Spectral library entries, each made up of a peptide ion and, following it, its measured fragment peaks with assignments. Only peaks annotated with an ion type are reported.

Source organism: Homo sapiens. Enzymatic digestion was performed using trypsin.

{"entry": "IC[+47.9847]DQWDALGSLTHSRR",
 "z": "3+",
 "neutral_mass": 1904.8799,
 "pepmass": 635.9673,
 "msms": [[159.092, 5, "imm. W"], [173.128, 12, "internal-SL-CO"], [175.119, 14, "y1"], [197.128, 2, "internal-LT-H2O"], [201.124, 5, "internal-SL"], [215.139, 3, "internal-LT"], [244.093, 7, "internal-DQ"], [258.145, 4, "internal-LGS"], [265.084, 6, "b2"], [380.113, 5, "b3"], [395.088, 2, "internal-C[+47.9847]DQ"], [508.169, 6, "b4"], [555.311, 2, "y4"], [581.168, 2, "internal-C[+47.9847]DQW"], [656.357, 7, "y5"], [754.888, 2, "y13-H2O++"], [769.443, 5, "y6"], [812.897, 5, "y14-NH3++"], [856.474, 6, "y7"], [896.475, 7, "y8-NH3"], [913.496, 54, "y8"], [1026.579, 29, "y9"], [1079.602, 7, "y10-H2O"], [1097.617, 65, "y10"], [1194.623, 11, "y11-H2O"], [1212.643, 91, "y11"], [1380.703, 9, "y12-H2O"], [1398.722, 100, "y12"], [1508.771, 3, "y13-H2O"], [1509.755, 45, "y13-NH3"], [1526.781, 26, "y13"], [1641.807, 32, "y14"], [1775.782, 8, "y15-NH3"], [1792.798, 17, "y15"]]}
Estimated probability: 0.90